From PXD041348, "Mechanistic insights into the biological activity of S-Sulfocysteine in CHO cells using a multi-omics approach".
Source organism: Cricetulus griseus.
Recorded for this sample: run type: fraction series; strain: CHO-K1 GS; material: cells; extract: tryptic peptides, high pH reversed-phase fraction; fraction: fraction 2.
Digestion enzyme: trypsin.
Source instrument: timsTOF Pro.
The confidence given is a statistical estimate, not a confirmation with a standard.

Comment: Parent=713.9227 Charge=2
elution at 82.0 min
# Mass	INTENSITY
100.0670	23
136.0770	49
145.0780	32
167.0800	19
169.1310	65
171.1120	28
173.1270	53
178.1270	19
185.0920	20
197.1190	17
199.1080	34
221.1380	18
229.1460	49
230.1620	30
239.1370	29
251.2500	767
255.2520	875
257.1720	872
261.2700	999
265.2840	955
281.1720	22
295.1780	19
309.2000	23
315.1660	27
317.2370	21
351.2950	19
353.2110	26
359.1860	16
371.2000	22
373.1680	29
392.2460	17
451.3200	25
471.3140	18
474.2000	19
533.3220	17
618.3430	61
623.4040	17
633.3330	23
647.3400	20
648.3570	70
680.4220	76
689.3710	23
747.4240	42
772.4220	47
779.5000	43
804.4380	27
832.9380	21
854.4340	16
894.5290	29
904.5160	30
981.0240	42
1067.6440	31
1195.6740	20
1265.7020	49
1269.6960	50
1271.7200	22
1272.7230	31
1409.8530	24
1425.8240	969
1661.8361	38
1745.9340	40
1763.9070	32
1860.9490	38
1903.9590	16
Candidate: [TMTpro]-LDDVGTAK[TMTpro] (uncertain)
Neutral mass: 1425.831 Da
Annotation:
mz,ion
451.3200,y1+
533.3220,b2+
623.4040,y3+
648.3570,b3+
680.4220,y4+
747.4240,b4+
779.5000,y5+
804.4380,b5+
894.5290,y6+